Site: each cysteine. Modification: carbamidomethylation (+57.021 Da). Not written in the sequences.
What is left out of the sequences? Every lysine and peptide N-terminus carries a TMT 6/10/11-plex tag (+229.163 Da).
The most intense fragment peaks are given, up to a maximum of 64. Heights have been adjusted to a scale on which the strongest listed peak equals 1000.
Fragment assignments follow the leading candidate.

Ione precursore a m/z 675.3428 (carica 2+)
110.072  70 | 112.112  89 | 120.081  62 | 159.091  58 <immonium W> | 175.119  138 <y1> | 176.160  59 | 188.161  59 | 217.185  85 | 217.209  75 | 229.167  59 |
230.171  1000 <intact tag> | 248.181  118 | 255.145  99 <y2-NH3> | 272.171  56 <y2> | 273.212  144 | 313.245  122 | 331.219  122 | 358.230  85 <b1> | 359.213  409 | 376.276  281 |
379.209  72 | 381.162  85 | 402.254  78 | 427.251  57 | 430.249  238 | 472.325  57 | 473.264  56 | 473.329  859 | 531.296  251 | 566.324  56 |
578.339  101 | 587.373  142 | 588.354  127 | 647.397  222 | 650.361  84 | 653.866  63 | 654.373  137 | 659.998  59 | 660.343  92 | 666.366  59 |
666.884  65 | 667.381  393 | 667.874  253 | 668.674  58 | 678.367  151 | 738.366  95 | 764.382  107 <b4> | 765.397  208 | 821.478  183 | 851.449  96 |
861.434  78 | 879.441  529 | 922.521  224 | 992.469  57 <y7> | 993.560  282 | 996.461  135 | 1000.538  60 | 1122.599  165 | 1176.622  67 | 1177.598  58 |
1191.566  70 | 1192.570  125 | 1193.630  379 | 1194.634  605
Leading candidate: QYENWQPR, probability 0.90
Formula: C58[13C]4H89N16[15N]O17
Monoisotopic mass: 1348.6727 Da
Intensity explained: 15%
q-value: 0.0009
Order taken from the database: Y2-N4, W5-Q6

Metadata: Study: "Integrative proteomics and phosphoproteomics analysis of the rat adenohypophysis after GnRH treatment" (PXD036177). The sample was prepared from Rattus norvegicus. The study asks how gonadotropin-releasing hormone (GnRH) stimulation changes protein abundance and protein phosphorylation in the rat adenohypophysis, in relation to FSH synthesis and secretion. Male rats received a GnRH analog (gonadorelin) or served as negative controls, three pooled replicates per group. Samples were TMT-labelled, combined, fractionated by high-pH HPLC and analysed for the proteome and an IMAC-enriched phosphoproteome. Sample details: material: adenohypophysis; multiplexed conditions: negative control and GnRH (gonadorelin) treated. Proteolysis was carried out with trypsin. Instrument: Q Exactive HF, HCD.